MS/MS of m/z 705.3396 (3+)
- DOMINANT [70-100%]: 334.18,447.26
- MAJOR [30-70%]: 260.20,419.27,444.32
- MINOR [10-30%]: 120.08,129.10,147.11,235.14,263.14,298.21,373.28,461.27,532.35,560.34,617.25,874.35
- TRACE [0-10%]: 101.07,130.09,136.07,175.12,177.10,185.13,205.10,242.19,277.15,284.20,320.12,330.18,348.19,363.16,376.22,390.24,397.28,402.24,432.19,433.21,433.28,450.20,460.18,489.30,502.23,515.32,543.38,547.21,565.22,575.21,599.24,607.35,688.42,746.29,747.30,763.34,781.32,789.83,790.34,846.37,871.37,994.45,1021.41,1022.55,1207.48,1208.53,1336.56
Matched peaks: y1 147.11, y2 260.20, y3 373.28, y8 1022.55, b4 502.23, b5 617.25, b6 746.29, b7 874.35, b8 1021.41, b10 1207.48, b13^2 789.83, b14^2 871.37, y1-H2O 129.10, y1-NH3 130.09, y2-H2O 242.19, b5-H2O 599.24, b13-NH3^2 781.32, internal YLI 390.24, imm. Q 101.07, imm. F 120.08, imm. Y 136.07
Best hit: ERTDDEQFADEKNYLIK
Posterior probability: 0.99
PTMs: none | Precursor error: +0.3 ppm | Backbone bonds with an ion: 11 of 16 | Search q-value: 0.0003

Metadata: Protein digestion was performed with trypsin. Measurements were performed with Orbitrap Fusion Lumos as the instrument.